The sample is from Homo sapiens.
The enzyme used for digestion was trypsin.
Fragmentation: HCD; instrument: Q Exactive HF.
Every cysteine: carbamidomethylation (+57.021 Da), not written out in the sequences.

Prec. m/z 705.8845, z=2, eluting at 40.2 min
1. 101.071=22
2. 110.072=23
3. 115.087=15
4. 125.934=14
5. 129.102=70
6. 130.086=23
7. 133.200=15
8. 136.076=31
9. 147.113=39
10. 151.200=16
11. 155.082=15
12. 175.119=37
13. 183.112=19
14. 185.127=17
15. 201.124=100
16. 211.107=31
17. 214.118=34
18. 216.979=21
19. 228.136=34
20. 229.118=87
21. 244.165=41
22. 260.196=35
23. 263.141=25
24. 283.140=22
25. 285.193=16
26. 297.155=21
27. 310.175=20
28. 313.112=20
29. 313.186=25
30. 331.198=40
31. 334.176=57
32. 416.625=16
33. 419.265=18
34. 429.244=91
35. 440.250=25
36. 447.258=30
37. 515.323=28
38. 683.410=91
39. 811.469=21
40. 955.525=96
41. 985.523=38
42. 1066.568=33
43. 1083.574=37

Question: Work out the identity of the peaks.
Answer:
147.113  y1
244.165  y2
331.198  y3
515.323  y5
683.410  y7
811.469  y9
955.525  y11
1083.574  y12
229.118  b2
129.102  y1-H2O
130.086  y1-NH3
313.186  y3-H2O
1066.568  y12-NH3
211.107  b2-H2O
310.175  b3-H2O
201.124  a2
228.136  internal-VQ
297.155  internal-GAPA
440.250  internal-PAALS
101.071  imm Q

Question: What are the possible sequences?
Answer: EVVQGSGAPAALSPK (prob. 99%)

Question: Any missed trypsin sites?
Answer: None were missed.